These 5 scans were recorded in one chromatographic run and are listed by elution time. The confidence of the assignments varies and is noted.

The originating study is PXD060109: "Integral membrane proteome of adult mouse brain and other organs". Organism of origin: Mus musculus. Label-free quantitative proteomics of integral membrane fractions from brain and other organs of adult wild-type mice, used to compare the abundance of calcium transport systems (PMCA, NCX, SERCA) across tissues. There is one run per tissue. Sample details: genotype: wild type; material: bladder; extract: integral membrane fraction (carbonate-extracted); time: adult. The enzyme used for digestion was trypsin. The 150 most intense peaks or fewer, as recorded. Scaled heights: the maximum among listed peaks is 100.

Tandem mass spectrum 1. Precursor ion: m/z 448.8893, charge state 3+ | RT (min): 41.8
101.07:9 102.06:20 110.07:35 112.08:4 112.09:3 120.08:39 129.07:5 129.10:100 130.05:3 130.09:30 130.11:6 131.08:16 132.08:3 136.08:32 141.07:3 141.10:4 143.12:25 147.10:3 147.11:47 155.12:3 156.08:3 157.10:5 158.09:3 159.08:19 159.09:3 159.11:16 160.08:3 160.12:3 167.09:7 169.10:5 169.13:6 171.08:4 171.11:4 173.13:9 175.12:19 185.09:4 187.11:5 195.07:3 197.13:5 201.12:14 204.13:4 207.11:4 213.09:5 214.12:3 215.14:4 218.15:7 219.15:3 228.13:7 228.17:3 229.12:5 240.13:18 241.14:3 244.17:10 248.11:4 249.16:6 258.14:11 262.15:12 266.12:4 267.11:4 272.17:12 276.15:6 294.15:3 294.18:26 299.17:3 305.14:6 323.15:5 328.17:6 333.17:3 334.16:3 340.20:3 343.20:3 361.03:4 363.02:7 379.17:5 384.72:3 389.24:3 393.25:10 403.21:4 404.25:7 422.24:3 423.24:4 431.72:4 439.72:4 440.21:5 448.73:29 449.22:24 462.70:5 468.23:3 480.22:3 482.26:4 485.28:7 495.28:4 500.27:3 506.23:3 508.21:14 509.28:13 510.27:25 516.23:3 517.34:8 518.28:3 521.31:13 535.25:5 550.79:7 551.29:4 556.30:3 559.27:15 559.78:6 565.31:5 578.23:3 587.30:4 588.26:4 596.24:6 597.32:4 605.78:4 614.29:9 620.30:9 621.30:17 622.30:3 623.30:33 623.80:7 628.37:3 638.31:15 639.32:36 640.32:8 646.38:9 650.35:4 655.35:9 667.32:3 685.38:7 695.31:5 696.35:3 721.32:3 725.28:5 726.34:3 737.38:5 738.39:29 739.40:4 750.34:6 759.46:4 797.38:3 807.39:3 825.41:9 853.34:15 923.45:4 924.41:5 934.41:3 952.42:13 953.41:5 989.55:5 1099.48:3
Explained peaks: y(1) (147.11), y(2) (294.18), y(3) (393.25), y(3) 2+ (197.13), y(5) (521.31), y(6) (650.35), y(9) (923.45), y(10) 2+ (559.27), y(12) 2+ (623.30), b(2) (157.10), b(3) (228.13), b(7) (695.31), b(10) (952.42), y(1)-NH3 (130.09), y(12)-H2O 2+ (614.29), b(10)-H2O (934.41), a(2) (129.10), a(7) (667.32), a(10) (924.41), internal-GAH[Carbamidomethyl] (323.15), imm E (102.06), imm H (110.07), imm F (120.08), a(2) iso1 (130.11), b(10) iso1 (953.41)
Likeliest peptide: VGAH[Carbamidomethyl]GSEEGAVFK, toss-up; alternatively VGAHGSE[Carbamidomethyl]EGAVFK, long shot

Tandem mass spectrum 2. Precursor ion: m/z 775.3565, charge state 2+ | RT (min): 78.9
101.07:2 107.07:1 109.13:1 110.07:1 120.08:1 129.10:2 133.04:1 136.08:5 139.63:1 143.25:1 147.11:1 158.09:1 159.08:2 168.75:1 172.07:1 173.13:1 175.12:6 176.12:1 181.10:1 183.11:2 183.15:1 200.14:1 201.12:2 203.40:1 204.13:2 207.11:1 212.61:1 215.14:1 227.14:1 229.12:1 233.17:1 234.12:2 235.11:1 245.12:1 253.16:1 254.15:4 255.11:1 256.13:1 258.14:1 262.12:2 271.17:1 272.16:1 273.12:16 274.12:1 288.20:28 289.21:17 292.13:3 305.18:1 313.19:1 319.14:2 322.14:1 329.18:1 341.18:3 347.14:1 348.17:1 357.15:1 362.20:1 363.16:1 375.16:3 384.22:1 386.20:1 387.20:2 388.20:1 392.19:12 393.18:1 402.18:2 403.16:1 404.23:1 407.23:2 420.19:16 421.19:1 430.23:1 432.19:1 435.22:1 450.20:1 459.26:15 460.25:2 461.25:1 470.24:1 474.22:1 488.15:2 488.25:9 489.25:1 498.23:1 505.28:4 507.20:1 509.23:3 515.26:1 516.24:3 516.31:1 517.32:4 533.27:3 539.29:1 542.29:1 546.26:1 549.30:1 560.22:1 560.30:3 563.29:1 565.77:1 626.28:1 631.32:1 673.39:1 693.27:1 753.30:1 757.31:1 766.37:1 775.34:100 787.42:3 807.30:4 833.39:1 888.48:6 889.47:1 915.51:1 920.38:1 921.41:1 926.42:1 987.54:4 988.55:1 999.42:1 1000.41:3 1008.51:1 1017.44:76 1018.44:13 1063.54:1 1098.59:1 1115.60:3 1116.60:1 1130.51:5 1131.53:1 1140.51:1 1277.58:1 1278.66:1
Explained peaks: y(1) (175.12), y(4) (507.20), y(5) (693.27), y(6) (807.30), y(7) (920.38), y(8) (1017.44), y(8) 2+ (509.23), y(9) (1130.51), y(9) 2+ (565.77), y(10) (1277.58), b(2) (159.08), b(3) (273.12), b(4) (420.19), b(5) (533.27), y(1)-NH3 (158.09), y(8)-H2O (999.42), y(8)-NH3 (1000.41), b(3)-H2O (255.11), b(4)-H2O (402.18), b(4)-NH3 (403.16), b(5)-H2O (515.26), b(5)-NH3 (516.24), a(3) (245.12), a(5) (505.28), internal-GN (172.07), internal-NF-CO (234.12), internal-NF (262.12), internal-GNF (319.14), internal-PINE[Carbamidomethyl]D (626.28), imm F (120.08), imm C(cam) (133.04), y(1) iso1 (176.12), b(3) iso1 (274.12), b(4) iso1 (421.19), y(8) iso1 (1018.44)
Likeliest peptide: TGNFIPINE[Carbamidomethyl]DGC[Carbamidomethyl]R, likely

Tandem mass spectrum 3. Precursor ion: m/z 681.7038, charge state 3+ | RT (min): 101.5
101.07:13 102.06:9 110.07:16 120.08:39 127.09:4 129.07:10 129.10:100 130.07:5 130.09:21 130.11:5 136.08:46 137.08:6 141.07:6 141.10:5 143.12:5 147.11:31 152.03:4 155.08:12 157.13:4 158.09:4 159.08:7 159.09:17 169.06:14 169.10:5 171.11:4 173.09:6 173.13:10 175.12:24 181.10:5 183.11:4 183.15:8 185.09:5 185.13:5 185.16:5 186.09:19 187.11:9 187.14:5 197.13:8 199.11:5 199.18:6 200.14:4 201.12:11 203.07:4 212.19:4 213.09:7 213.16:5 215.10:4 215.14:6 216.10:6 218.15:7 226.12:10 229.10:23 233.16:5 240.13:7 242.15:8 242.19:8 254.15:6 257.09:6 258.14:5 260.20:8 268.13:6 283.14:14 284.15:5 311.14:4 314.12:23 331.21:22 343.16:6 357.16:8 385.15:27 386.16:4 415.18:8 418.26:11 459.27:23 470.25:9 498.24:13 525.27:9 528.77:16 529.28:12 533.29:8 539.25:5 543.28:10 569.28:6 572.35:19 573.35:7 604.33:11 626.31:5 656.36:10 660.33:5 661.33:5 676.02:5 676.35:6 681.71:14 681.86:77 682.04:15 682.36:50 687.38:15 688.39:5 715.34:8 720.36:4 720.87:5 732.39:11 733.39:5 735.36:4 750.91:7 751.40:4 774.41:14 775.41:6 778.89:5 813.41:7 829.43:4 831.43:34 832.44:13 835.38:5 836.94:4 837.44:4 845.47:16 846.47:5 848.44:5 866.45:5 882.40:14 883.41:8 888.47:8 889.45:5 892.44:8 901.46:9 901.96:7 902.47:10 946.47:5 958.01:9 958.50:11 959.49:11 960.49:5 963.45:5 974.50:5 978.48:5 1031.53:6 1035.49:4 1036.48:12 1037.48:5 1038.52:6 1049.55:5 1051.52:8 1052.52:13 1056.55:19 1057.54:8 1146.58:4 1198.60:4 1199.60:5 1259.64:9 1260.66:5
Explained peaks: y(1) (147.11), y(2) (260.20), y(4) (418.26), y(5) (533.29), y(6) (604.33), y(7) (732.39), y(8) (845.47), y(9) (1031.53), y(11) (1259.64), y(13) 2+ (750.91), y(15) 2+ (836.94), y(16) 2+ (901.46), y(17) 2+ (958.01), b(2) (242.19), b(5) (543.28), b(6) (656.36), b(14) 2+ (813.41), b(16) 2+ (892.44), y(1)-H2O (129.10), y(1)-NH3 (130.09), y(4)-NH3 2+ (201.12), y(5)-H2O 2+ (258.14), b(5)-H2O (525.27), precursor-NH3 3+ (676.02), precursor 3+ (681.71), imm Q (101.07), imm E (102.06), y(1)-H2O iso1 (130.11), precursor 3+ iso1 (682.04), y(7) iso1 (733.39), y(15) 2+ iso1 (837.44), y(8) iso1 (846.47), y(16) 2+ iso1 (901.96), y(16) 2+ iso2 (902.47), y(17) 2+ iso1 (958.50)
Likeliest peptide: KLEGDLKDLE[Carbamidomethyl]LQADSAIK, likely; alternatively KLEGDLKD[Carbamidomethyl]LELQADSAIK, long shot

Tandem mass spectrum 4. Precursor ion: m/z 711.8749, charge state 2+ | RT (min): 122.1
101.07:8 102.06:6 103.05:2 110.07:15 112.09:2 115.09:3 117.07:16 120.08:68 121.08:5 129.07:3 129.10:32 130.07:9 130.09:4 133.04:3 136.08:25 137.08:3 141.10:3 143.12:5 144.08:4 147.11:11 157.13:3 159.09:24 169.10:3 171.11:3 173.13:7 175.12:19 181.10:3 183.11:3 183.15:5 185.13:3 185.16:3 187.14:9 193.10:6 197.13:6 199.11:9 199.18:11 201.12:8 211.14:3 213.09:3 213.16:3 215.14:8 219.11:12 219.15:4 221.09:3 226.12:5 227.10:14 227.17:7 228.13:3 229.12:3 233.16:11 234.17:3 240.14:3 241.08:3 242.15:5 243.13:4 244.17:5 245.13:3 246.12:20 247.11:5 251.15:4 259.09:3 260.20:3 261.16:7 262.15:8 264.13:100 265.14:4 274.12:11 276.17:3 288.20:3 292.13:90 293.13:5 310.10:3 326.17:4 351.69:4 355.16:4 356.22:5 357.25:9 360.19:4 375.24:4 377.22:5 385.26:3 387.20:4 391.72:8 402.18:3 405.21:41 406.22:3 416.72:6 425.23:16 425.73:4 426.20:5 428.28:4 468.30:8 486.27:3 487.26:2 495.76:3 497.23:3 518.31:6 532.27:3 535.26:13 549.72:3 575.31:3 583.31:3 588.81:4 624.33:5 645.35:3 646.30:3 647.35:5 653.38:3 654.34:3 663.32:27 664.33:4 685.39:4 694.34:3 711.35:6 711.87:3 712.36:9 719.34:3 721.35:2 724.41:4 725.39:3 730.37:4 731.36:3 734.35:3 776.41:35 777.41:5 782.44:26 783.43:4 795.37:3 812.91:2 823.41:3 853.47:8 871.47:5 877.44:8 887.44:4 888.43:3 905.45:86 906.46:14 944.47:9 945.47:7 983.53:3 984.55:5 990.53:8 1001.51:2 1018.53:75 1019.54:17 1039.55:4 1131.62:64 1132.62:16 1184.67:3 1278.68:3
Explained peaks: y(1) (175.12), y(2) (262.15), y(3) (375.24), y(4) (535.26), y(5) (663.32), y(6) (776.41), y(7) (905.45), y(8) (1018.53), y(9) (1131.62), y(10) (1278.68), b(2) (292.13), b(3) (405.21), y(2)-NH3 (245.13), y(5)-NH3 (646.30), y(7)-H2O (887.44), y(8)-NH3 (1001.51), b(2)-H2O (274.12), b(3)-H2O (387.20), a(1) (117.07), a(2) (264.13), a(3) (377.22), internal-IS-CO (173.13), internal-IS-H2O (183.11), internal-LI-CO (199.18), internal-IS (201.12), internal-IE-CO (215.14), internal-LI (227.17), internal-FL-CO (233.16), internal-IQ (242.15), internal-IE (243.13), internal-FL (261.16), internal-LIE (356.22), internal-IQC[Carbamidomethyl] (402.18), imm Q (101.07), imm E (102.06), imm R-NH3 (112.09), imm F (120.08), imm C(cam) (133.04), imm F iso1 (121.08), internal-FL-CO iso1 (234.17), a(2) iso1 (265.14), b(2) iso1 (293.13), b(3) iso1 (406.22), y(5) iso1 (664.33), y(6) iso1 (777.41), y(7) iso1 (906.46), y(8) iso1 (1019.54), y(9) iso1 (1132.62)
Likeliest peptide: [Carbamidomethyl]-SFLIEIQC[Carbamidomethyl]ISR, likely

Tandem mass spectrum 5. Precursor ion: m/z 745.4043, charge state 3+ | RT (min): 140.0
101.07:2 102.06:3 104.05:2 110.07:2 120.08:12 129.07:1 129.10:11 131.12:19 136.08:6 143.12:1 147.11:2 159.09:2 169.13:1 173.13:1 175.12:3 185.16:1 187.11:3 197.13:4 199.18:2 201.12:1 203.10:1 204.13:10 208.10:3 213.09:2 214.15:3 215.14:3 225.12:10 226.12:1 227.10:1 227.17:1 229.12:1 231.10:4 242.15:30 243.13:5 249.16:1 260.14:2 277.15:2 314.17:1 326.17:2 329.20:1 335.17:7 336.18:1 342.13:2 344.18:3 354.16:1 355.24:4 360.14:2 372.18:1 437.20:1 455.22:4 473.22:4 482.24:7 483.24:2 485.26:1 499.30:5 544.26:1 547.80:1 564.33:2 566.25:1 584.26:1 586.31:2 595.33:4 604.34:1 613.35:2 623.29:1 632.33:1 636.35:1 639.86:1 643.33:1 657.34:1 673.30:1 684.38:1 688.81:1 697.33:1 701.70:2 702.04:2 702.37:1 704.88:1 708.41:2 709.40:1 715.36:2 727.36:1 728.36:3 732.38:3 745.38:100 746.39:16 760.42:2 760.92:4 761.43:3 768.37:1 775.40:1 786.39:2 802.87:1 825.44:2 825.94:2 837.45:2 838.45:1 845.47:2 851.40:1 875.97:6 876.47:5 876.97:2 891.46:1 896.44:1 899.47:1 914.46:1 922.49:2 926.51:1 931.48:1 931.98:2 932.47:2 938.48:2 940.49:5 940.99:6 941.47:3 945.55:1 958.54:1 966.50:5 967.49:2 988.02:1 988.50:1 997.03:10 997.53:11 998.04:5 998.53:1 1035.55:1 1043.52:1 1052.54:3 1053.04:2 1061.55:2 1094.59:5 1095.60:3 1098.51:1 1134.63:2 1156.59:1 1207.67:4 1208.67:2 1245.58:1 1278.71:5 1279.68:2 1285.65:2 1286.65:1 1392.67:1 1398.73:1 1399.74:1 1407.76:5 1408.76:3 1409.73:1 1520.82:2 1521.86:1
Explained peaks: y(1) (147.11), y(2) (335.17), y(3) (482.24), y(4) (595.33), y(5) (708.41), y(6) (837.45), y(7) (966.50), y(8) (1094.59), y(8) 2+ (547.80), y(9) (1207.67), y(9) 2+ (604.34), y(10) (1278.71), y(10) 2+ (639.86), y(11) (1407.76), y(12) (1520.82), y(12) 2+ (760.92), y(13) 2+ (825.44), y(14) 2+ (875.97), y(15) 2+ (940.49), y(16) 2+ (997.03), b(2) (242.15), b(3) (355.24), y(1)-H2O (129.10), y(15)-H2O 2+ (931.48), y(15)-NH3 2+ (931.98), y(16)-H2O 2+ (988.02), y(16)-NH3 2+ (988.50), y(17)-NH3 2+ (1052.54), b(2)-NH3 (225.12), b(6)-NH3 (697.33), b(8)-H2O (938.48), b(17)-H2O 2+ (1035.55), a(2) (214.15), internal-LL-CO (199.18), internal-ET-CO (203.10), internal-ET-H2O (213.09), internal-LL (227.17), internal-ET (231.10), internal-IEA (314.17), internal-LET-H2O (326.17), internal-ETE-H2O (342.13), internal-LET (344.18), internal-ETE (360.14), internal-LETE (473.22), internal-EELL (485.26), imm Q (101.07), imm E (102.06), imm M (104.05), imm F (120.08), y(2) iso1 (336.18), y(3) iso1 (483.24), y(13) 2+ iso1 (825.94), y(6) iso1 (838.45), y(14) 2+ iso1 (876.47), y(14) 2+ iso2 (876.97), y(15) 2+ iso1 (940.99), y(7) iso1 (967.49), y(16) 2+ iso1 (997.53), y(16) 2+ iso2 (998.04), y(16) 2+ iso3 (998.53), y(17)-NH3 2+ iso1 (1053.04), y(8) iso1 (1095.60), y(9) iso1 (1208.67), y(11) iso1 (1408.76)
Likeliest peptide: LQLETEIEALKEELLFM[Carbamidomethyl]K, toss-up; alternatively LQLETEIEALKEELLFMK[Carbamidomethyl], long shot